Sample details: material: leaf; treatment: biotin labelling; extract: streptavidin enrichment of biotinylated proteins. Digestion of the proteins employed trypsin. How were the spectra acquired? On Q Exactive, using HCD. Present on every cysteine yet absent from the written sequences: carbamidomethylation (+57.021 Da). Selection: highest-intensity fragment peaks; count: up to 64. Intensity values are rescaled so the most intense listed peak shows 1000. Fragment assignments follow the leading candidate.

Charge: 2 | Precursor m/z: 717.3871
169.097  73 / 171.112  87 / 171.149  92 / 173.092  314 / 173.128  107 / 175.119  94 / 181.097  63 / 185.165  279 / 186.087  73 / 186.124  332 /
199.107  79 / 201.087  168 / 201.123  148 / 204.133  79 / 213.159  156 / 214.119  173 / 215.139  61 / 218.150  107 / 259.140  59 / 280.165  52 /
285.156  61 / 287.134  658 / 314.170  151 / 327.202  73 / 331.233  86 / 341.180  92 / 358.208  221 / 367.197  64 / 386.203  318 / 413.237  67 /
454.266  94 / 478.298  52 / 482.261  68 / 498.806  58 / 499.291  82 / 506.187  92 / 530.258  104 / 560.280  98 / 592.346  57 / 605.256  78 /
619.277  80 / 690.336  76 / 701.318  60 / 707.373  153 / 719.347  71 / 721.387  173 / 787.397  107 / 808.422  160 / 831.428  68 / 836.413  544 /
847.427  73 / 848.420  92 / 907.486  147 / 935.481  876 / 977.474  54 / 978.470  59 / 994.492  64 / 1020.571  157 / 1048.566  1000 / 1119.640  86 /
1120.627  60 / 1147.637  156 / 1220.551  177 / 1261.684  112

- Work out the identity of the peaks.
  218.150: y2 +AK
331.233: y3 +I
478.298: y4 +F
592.346: y5 +N
721.387: y6 +E
836.413: y7 +D
935.481: y8 +V
1048.566: y9 +L
1147.637: y10 +V
1261.684: y11 +N
173.092: b2 +TA
287.134: b3 +N
386.203: b4 +V
499.291: b5 +L
201.123: y2-NH3
482.261: b5-NH3
259.140: a3
358.208: a4
185.165: internal VL-CO
186.087: internal AN
186.124: internal NV-CO
213.159: internal VL
214.119: internal NV
285.156: internal ANV
327.202: internal NVL
506.187: internal DENF

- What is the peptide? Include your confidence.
  - TANVLVDENFIAK: 99%

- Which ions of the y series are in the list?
  y2, y3, y4, y5, y6, y7, y8, y9, y10 and y11.